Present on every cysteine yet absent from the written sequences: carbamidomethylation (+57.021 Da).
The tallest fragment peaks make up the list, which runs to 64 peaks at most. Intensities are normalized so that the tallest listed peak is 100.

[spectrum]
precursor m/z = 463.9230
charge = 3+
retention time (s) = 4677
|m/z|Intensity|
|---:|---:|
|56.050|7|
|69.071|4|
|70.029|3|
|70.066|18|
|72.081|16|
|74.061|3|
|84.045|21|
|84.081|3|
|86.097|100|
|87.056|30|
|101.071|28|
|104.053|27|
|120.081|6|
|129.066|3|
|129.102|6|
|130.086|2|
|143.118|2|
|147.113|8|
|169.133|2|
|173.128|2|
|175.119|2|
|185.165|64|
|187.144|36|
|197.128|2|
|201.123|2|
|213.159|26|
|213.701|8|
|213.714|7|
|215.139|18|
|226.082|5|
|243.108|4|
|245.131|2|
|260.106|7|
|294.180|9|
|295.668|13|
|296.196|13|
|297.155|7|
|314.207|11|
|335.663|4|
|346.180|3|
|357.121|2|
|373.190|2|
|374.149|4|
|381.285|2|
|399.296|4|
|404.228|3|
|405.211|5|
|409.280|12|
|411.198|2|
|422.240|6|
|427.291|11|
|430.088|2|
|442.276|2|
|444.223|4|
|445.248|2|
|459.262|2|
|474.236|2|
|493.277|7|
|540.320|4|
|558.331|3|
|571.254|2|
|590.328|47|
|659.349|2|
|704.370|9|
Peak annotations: 147.113 y1 +K, 74.061 y1²⁺, 294.180 y2 +F, 422.240 y3 +Q, 493.277 y4 +A, 590.328 y5 +P, 295.668 y5²⁺, 704.370 y6 +N, 213.159 b2 +IV, 314.207 b3 +T, 427.291 b4 +I, 558.331 b5 +M, 129.102 y1-H2O, 130.086 y1-NH3, 404.228 y3-H2O, 405.211 y3-NH3, 296.196 b3-H2O, 409.280 b4-H2O, 540.320 b5-H2O, 185.165 a2, 399.296 a4, 173.128 int VT-CO, 187.144 int TI-CO, 197.128 int TI-H2O, 201.123 int VT, 215.139 int TI, 243.108 int QN, 245.131 int IM, 260.106 int MQ, 297.155 int PAQ, 346.180 int TIM, 373.190 int IMQ, 374.149 int MQN, 411.198 int QNPA, 444.223 int PAQF, 445.248 int VTIM, 474.236 int TIMQ, 70.066 imm. P, 72.081 imm. V, 84.045 imm. Q-NH3, 84.081 imm. K-NH3, 86.097 imm. L/I, 87.056 imm. N, 101.071 imm. Q, 104.053 imm. M, 120.081 imm. F
Candidate sequences:
  IVTIMQNPAQFK [0.99]
Modified residues: none | Elemental formula: C63H104N16O17S | Calculated mass: 1388.7486 Da | Mass error: -1.0 ppm | Explained intensity: 92% | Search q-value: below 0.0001 | Taxon: Cryptococcus neoformans | Order taken from the database: I1-V2

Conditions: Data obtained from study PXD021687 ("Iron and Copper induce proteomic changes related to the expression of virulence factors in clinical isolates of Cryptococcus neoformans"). The origin of the sample is Cryptococcus neoformans VNI. Recorded for this sample: strain: clinical isolate 2807 (VNI); material: cytoplasmic protein extract of yeast cells; medium: minimal medium. Digestion enzyme: trypsin. Spectra from Q Exactive HF.